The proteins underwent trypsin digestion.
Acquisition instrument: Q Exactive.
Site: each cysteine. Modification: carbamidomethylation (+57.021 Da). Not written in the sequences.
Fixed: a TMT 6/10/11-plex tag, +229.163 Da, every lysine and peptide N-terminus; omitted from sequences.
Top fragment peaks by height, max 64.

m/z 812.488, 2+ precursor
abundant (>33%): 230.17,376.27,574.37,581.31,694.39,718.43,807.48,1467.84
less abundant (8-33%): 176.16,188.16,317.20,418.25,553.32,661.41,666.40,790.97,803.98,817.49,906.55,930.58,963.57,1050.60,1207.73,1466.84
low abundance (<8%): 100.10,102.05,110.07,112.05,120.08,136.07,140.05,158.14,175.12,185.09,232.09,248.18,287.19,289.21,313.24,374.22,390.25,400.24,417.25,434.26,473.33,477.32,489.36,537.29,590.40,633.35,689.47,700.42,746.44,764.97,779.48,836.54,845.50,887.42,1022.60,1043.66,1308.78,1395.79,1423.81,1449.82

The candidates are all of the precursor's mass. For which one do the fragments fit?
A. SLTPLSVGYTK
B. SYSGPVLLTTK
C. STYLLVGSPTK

C
Matching the b and y ions to the spectrum gives 3 for A, 3 for B and 16 for C.

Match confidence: 99%
Peak annotations: y1 +K at 376.27 | y2 +T at 477.32 | y3 +P at 574.37 | y4 +S at 661.41 | y5 +G at 718.43 | y6 +V at 817.49 | y7 +L at 930.58 | y8 +L at 1043.66 | b1 +S at 317.20 | b2 +T at 418.25 | b3 +Y at 581.31 | b4 +L at 694.39 | b5 +L at 807.48 | b6 +V at 906.55 | b7 +G at 963.57 | b8 +S at 1050.60 | y5-H2O at 700.42 | b2-H2O at 400.24 | a1 at 289.21 | a2 at 390.25 | a3 at 553.32 | a4 at 666.40 | a5 at 779.48 | a8 at 1022.60 | internal SP at 185.09 | imm Y at 136.07 | intact tag at 230.17